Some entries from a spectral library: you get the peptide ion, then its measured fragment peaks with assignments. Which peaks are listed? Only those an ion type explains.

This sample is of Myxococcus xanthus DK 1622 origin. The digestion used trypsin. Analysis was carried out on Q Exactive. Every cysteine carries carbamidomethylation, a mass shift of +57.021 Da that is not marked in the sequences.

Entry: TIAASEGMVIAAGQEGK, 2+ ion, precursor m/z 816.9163
[
129.103/75 "y1-H2O"
147.113/68 "y1"
187.144/999 "a2"
204.135/75 "y2"
215.139/618 "b2"
286.176/548 "b3"
315.167/68 "y3-H2O"
357.213/63 "b4"
518.257/254 "y5"
589.296/368 "y6"
612.298/60 "b7-H2O"
660.329/426 "y7"
773.414/340 "y8"
872.483/226 "y9"
1003.522/90 "y10"
1060.547/384 "y11"
1189.590/74 "y12"
1276.617/246 "y13"
1347.653/100 "y14"
1418.698/249 "y15"
]
How sure: 0.99

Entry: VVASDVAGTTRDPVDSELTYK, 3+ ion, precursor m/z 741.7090
[
171.149/999 "a2"
199.144/572 "b2"
270.181/82 "b3"
274.102/78 "internal ASD"
302.134/23 "internal SDV"
310.176/234 "y2"
373.171/63 "internal VASD"
411.223/149 "y3"
472.240/66 "b5"
524.308/65 "y4"
762.880/45 "y13²⁺"
791.390/133 "y14²⁺"
826.910/232 "y15²⁺"
855.412/43 "y7"
933.954/73 "y17²⁺"
977.472/254 "y18²⁺"
1003.992/122 "y19-H2O²⁺"
1012.994/801 "y19²⁺"
1051.529/138 "y9"
1564.760/51 "y14-NH3"
]
How sure: 0.99

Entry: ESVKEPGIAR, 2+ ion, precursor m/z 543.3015
[
84.045/124 "immonium E-H2O"
84.082/307 "immonium K-NH3"
86.097/397 "immonium L/I"
102.055/180 "a1"
112.087/73 "immonium R-NH3"
158.092/71 "y1-NH3"
175.119/537 "y1"
189.087/29 "a2"
199.071/173 "b2-H2O"
217.082/210 "b2"
298.140/116 "b3-H2O"
315.202/30 "internal SVK"
385.729/108 "y7²⁺"
416.262/53 "y4"
444.244/29 "b4"
478.775/56 "y9²⁺"
496.291/26 "y5-NH3"
513.315/999 "y5"
534.298/274 "prec-H2O²⁺"
555.280/126 "b5-H2O"
573.284/63 "b5"
624.348/116 "y6-H2O"
625.330/63 "y6-NH3"
642.357/582 "y6"
770.458/223 "y7"
]
How sure: 0.99

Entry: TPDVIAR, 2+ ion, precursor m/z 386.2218
[
70.066/999 "immonium P"
72.082/149 "immonium V"
74.061/281 "a1"
86.097/620 "immonium L/I"
88.040/20 "immonium D"
112.087/39 "immonium R-NH3"
157.133/25 "internal IA-CO"
158.092/65 "y1-NH3"
171.113/206 "a2"
175.119/508 "y1"
181.097/21 "b2-H2O"
185.092/67 "internal PD-CO"
185.128/18 "internal IA"
199.108/94 "b2"
213.087/169 "internal PD"
229.129/31 "y2-NH3"
246.156/87 "y2"
296.124/26 "b3-H2O"
312.155/40 "internal PDV"
314.135/32 "b3"
326.692/12 "y6-H2O²⁺"
335.697/411 "y6²⁺"
359.240/191 "y3"
377.218/19 "prec-H2O²⁺"
377.707/11 "prec-NH3²⁺"
458.308/223 "y4"
573.335/407 "y5"
670.388/76 "y6"
]
How sure: 0.99

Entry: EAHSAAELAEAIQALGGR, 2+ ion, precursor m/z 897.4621
[
158.093/39 "y1-NH3"
159.077/39 "internal SA"
173.092/42 "a2"
175.119/267 "y1"
209.103/84 "internal AH"
225.099/284 "internal HS"
232.140/98 "y2"
289.162/387 "y3"
296.135/94 "internal AHS"
320.135/363 "b3-H2O"
338.146/966 "b3"
367.172/98 "internal AHSA"
397.182/78 "a4"
402.245/167 "y4"
407.167/280 "b4-H2O"
425.177/439 "b4"
468.220/102 "a5"
473.284/243 "y5"
478.204/493 "b5-H2O"
496.215/411 "b5"
539.258/41 "a6"
549.241/182 "b6-H2O"
567.253/394 "b6"
584.311/34 "y6-NH3"
601.343/260 "y6"
678.286/225 "b7-H2O"
696.295/425 "b7"
714.431/234 "y7"
781.386/45 "a8"
785.462/432 "y8"
788.412/243 "y16-H2O²⁺"
791.369/167 "b8-H2O"
797.421/506 "y16²⁺"
809.379/337 "b8"
862.407/84 "b9-H2O"
880.416/221 "b9"
888.456/499 "prec-H2O²⁺"
914.503/539 "y9"
985.542/896 "y10"
991.452/39 "b10-H2O"
1009.463/130 "b10"
1080.495/78 "b11"
1098.626/747 "y11"
1193.585/100 "b12"
1209.657/65 "y12-H2O"
1227.669/696 "y12"
1298.709/939 "y13"
1369.745/682 "y14"
1438.771/78 "y15-H2O"
1456.776/999 "y15"
]
How sure: 0.99